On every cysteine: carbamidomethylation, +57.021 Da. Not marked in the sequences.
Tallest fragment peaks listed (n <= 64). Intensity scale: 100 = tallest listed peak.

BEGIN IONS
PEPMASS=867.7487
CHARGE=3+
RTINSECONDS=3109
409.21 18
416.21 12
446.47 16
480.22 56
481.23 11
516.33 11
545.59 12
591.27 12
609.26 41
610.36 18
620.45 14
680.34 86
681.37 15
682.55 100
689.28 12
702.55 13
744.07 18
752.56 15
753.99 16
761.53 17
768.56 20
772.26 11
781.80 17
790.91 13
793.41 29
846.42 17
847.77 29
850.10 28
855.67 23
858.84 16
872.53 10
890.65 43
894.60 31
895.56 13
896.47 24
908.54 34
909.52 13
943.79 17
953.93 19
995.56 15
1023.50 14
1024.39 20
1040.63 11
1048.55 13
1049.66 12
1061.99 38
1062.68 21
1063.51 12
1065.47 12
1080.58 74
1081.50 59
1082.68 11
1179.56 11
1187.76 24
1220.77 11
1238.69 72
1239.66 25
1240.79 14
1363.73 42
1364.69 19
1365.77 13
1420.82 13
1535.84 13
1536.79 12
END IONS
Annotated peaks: 682.55: y13(2+), 680.34: y6, 1080.58: y10, 1238.69: b13, 1081.50: y10 isotope, 480.22: y4, 1363.73: y13, 609.26: y5, 1061.99: b22(2+), 908.54: b9, 894.60: y8, 847.77: y17(2+), 793.41: y7, 1239.66: b13 isotope, 768.56: y15(2+), 1364.69: y13 isotope, 409.21: y3, 610.36: y5 isotope, 761.53: b16(2+), 995.56: b10, 681.37: y6 isotope, 752.56: b16-H2O(2+), 1023.50: y9, 1535.84: y15, 1048.55: b11-H2O, 895.56: y8 isotope, 909.52: b9 isotope, 591.27: y5-H2O, 1536.79: y15 isotope, 1179.56: y11, 481.23: y4 isotope, 1040.63: y21(2+)
Call: EHIAATATISAGDPSVGETIAEAM[+15.9949]DK (confidence 99%)
Modified residues: oxidation on M24 | Elemental formula: C108H177N29O43S | Monoisotopic mass: 2600.2276 Da | Bond coverage: 14 of 25 | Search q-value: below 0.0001 | Observed mass: 2600.224 Da | Stretches of unproven order: E1-A5, T6-I9, G12-D13, P14-S15, M24-K26

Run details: Origin (species): Cutibacterium granulosum DSM 20700. The proteins underwent trypsin digestion. Acquisition details: instrument Orbitrap Fusion Lumos, fragmentation CID. Fragment tolerance: 0.5 m/z.